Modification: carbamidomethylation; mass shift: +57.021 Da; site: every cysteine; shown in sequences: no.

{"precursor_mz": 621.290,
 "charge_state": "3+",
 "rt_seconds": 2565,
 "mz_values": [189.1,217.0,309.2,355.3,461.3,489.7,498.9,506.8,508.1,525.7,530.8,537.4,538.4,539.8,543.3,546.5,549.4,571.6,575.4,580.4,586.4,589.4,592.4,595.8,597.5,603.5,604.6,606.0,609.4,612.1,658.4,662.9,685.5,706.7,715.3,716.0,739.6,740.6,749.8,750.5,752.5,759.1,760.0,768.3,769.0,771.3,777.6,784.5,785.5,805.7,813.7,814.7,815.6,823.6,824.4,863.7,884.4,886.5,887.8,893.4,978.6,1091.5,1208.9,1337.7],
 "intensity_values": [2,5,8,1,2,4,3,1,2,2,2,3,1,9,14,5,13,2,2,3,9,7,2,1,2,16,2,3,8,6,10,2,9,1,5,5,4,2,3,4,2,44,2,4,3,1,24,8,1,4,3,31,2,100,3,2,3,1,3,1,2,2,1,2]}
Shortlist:
  SEESNSHLGHVFNDGPK(+8) (0.99)
Monoisotopic mass: 1860.8482 Da
Share of listed intensity explained: 75%
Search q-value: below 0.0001
Taxon: Staphylococcus aureus
Neutral mass: 1860.848 Da
Explained peaks:
y3: 309.2
y6: 685.5
y7: 784.5
y9: 978.6
y9++: 489.7
y10++: 546.5
y12++: 658.4
y13++: 715.3
y14++: 759.1
y15++: 823.6
y15+++: 549.4
y16++: 887.8
b2: 217.0
b8: 884.4
b10++: 539.8
b11++: 589.4
b14++: 777.6
y10-H2O++: 537.4
y11-H2O++: 606.0
y15-H2O++: 814.7
y15-H2O+++: 543.3
y16-H2O+++: 586.4
b10-H2O++: 530.8
b11-H2O++: 580.4
b14-H2O++: 768.3
y7 iso1: 785.5

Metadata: In terms of species, the sample is from Staphylococcus aureus subsp. aureus str. Newman. Enzyme used for proteolysis: trypsin. Fragmentation mode: CID. Fragment tolerance: 0.5 m/z.